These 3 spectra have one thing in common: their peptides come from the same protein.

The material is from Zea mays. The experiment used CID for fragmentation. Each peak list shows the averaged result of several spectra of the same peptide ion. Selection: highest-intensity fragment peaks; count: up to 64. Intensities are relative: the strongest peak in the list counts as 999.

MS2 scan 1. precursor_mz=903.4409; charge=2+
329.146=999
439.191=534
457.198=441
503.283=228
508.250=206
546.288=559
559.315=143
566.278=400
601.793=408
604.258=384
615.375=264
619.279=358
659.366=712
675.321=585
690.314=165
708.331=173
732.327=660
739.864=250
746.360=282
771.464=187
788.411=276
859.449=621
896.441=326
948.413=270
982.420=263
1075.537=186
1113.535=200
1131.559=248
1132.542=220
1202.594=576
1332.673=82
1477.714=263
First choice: FLIGDIEASQGAFQYF
Estimated confidence: very strong, 99%
Fragment ions:
ion	m/z
y2	329.146
b6	659.366
y6	732.327
b8	859.449
b12	1202.594
b5	546.288
y3-H2O	439.191
y3	457.198
b7	788.411
b14	1477.714
b11	1131.559
b11-H2O	1113.535

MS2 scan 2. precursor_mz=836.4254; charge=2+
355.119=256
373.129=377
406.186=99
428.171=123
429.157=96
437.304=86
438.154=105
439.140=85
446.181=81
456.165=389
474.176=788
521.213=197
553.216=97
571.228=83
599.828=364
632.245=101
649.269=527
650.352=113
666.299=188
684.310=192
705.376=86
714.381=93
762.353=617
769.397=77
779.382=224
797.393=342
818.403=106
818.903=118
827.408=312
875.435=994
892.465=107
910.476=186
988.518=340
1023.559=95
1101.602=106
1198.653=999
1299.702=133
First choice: EDQTPLILIQDGDSK
Estimated confidence: very strong, 99%
Fragment ions:
ion	m/z
y11	1198.653
y8	875.435
b4	474.176
y7	762.353
y6	649.269
b4-H2O	456.165
b3	373.129
y11²⁺	599.828
b7	797.393
y9	988.518
prec-H2O²⁺	827.408
b3-H2O	355.119
b7-H2O	779.382
y5	521.213
b6	684.310
b6-H2O	666.299
b8	910.476
y12	1299.702
y12²⁺	650.352
b8-H2O	892.465
y10	1101.602
y6-NH3	632.245
y4	406.186
b5-H2O	553.216
b9	1023.559
y13²⁺	714.381
int PLIL	437.304
y13-H2O²⁺	705.376
b5	571.228
a4	446.181
a7	769.397

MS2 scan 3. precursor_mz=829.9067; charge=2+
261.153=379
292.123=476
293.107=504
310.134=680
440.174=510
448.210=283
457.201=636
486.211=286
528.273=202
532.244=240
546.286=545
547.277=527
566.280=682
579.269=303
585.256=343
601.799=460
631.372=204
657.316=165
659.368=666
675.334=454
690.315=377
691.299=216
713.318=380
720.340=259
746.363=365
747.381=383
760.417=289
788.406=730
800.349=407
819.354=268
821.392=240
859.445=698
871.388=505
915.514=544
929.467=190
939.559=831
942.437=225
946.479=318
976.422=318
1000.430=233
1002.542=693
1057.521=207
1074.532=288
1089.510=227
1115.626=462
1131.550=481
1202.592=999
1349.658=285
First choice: FLIGDIEASQGAFQY
Estimated confidence: very strong, 99%
Fragment ions:
ion	m/z
b12	1202.592
b7	788.406
b8	859.445
y2	310.134
b6	659.368
y3	457.201
b5	546.286
y3-NH3	440.174
y8	871.388
y2-NH3	293.107
b11	1131.550
y2-H2O	292.123
y7	800.349
y6	713.318
b2	261.153
y5	585.256
b9	946.479
a7	760.417
b10	1074.532
b13	1349.658
prec-NH3²⁺	821.392
y9	1000.430
b10-NH3	1057.521
a6	631.372
b5-H2O	528.273

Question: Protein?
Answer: Protein disulfide-isomerase (PDI, P52588).

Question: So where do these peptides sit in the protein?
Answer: FLIGDIEASQGAFQY (306-320), FLIGDIEASQGAFQYF (306-321), EDQTPLILIQDGDSK (325-339).

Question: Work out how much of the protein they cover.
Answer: 31 of the 513 residues, or 6%.